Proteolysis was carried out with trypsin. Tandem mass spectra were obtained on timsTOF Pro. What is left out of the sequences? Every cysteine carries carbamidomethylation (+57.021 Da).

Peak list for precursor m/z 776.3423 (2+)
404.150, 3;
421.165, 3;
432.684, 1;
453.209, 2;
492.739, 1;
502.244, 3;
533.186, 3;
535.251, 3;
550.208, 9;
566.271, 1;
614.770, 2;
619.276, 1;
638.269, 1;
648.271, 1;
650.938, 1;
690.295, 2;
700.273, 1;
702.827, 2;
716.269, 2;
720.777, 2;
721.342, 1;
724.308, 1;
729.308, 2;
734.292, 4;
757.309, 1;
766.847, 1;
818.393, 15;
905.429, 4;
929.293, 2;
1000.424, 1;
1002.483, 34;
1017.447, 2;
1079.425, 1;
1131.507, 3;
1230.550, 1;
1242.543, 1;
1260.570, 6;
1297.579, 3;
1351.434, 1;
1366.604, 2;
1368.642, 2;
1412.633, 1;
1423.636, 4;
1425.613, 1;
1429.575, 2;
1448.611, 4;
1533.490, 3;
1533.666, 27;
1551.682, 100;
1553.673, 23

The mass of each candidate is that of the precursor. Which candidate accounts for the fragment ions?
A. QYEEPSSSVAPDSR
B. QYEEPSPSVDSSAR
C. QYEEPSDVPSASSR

B, which is QYEEPSPSVDSSAR.

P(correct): 99%
Peaks accounted for: parent = 1551.68 | y10 = 1002.48 | y8 = 818.39 | b4 = 550.21 | y12 = 1260.57 | b6 = 734.29 | y9 = 905.43 | y13 = 1423.64 | b3 = 421.17 | y11 = 1131.51 | y5 = 535.25 | b3-NH3 = 404.15 | b4-NH3 = 533.19 | b9 = 1017.45 | y9^2 = 453.21 | y7 = 721.34 | y10-H2O^2 = 492.74 | b9-NH3 = 1000.42 | y12-H2O = 1242.54 | y11^2 = 566.27